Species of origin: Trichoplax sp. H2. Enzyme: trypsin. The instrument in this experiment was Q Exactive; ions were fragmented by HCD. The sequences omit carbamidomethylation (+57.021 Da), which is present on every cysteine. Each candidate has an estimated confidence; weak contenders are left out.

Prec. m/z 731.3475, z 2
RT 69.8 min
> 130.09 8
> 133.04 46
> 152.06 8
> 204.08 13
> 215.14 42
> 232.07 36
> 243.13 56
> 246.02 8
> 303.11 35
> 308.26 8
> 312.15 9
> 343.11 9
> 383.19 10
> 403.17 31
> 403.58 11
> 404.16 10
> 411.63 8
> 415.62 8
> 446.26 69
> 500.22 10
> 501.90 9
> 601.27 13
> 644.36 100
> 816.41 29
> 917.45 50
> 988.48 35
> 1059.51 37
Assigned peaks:
130.09,y1-NH3
133.04,immonium C(cam)
204.08,int(CA-CO)
215.14,a2
232.07,int(CA)
243.13,b2
303.11,int(CAA)
403.17,b3
446.26,y4
601.27,y12-H2O²⁺
644.36,y6
816.41,y8
917.45,y9
988.48,y10
1059.51,y11
Best candidate: LECAATGDPTPTTK
Posterior probability: 99%
Mods: only the fixed ones | Monoisotopic mass: 1460.6817 Da | Intensity explained: 85% | Cleavages seen: 7 of 13 | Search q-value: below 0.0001 | From protein: G-protein coupled receptors family 2 profile 2 domain-containing protein (TRIADDRAFT_60087, B3S796) | Position in protein: 131-144 | Stretches of unproven order: L1-E2, G7-D8, P9-T10, P11-K14